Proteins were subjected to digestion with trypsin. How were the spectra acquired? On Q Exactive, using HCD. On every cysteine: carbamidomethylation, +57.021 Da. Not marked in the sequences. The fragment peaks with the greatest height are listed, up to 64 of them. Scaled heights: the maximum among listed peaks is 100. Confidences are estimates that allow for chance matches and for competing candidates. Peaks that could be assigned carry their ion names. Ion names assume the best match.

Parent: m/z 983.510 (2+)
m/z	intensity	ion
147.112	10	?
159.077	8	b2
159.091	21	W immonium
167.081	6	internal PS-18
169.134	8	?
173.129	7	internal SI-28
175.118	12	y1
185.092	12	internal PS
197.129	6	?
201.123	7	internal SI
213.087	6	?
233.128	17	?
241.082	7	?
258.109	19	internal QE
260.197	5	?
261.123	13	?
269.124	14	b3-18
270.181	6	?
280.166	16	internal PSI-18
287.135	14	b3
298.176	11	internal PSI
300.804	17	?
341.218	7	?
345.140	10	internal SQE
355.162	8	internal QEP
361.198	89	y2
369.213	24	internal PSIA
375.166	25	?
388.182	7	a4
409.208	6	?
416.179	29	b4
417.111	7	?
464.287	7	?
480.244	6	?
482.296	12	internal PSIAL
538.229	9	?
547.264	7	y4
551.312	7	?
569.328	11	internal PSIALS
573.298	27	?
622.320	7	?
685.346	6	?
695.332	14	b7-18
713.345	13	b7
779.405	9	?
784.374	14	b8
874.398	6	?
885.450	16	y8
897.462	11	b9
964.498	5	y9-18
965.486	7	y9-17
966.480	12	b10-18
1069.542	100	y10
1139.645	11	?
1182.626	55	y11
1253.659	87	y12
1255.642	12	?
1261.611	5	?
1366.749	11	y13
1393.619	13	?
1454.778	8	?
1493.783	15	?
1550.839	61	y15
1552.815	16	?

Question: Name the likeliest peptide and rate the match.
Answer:
1. ASQEPSIALSPPAGLADWR: 0.99